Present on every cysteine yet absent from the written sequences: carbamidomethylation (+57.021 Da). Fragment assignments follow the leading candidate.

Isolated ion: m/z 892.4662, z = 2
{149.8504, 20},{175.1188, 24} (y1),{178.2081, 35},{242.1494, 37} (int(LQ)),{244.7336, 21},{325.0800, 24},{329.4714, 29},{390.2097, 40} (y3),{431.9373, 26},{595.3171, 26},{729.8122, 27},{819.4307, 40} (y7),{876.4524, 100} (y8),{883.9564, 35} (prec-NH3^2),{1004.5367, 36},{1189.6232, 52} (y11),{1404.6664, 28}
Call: [Gln->pyro-Glu]-QLLQEGQKGTSQISQR (prob. 90%)
Elemental formula: C74H126N24O27
Monoisotopic mass: 1782.9224 Da
Precursor mass error: -2.6 ppm
Share of listed intensity explained: 55%
Backbone bonds with an ion: 5 of 15
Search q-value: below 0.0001
Protein: Alginate export domain-containing protein (Fjoh_4630, A5FAZ5)
Residues: 41-56
Stretches of unproven order: Q1-E5, G6-K8, T10-I13, S14-Q15

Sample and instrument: This sample is of Flavobacterium johnsoniae UW101 origin. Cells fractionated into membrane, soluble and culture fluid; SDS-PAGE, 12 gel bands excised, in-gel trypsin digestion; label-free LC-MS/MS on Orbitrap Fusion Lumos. Sample conditions: strain: UW101; extract: SDS-PAGE gel bands, trypsin digest. Enzyme used for proteolysis: trypsin. The mass spectrometer used for acquisition was Orbitrap Fusion Lumos.